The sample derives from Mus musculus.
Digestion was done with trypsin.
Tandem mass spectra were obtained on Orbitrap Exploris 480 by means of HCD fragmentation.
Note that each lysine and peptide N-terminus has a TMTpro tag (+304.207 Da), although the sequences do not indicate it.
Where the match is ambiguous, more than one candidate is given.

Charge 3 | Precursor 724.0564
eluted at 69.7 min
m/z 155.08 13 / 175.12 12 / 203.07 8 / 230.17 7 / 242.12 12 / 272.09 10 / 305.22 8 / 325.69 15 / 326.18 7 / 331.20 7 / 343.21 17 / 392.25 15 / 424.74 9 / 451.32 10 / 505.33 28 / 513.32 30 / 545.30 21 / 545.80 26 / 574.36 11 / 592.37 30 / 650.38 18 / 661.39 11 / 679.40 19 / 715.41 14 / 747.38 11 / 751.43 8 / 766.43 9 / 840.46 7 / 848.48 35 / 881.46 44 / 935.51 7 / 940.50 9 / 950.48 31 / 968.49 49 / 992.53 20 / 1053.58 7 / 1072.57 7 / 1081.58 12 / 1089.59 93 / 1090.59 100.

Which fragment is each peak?
y1 at 175.12; y3 at 343.21; y5 at 513.32; y6 at 650.38; y6²⁺ at 325.69; y7 at 751.43; y8 at 848.48; y8²⁺ at 424.74; y9 at 935.51; y10 at 992.53; y11 at 1089.59; y11²⁺ at 545.30; b1 at 392.25; b2 at 505.33; b3 at 592.37; b4 at 679.40; b5 at 766.43; b6 at 881.46; b7 at 968.49; b8 at 1081.58; y3-NH3 at 326.18; y11-NH3 at 1072.57; b3-H2O at 574.36; b4-H2O at 661.39; b7-H2O at 950.48; a7 at 940.50; a8 at 1053.58; PG internal at 155.08; SD internal at 203.07; PGS internal at 242.12; cleaved tag at 305.22; y11²⁺ M+1 at 545.80; y11 M+1 at 1090.59

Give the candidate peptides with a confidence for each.
SLSSSDSLPGSPTHGLPAR [high, 99%]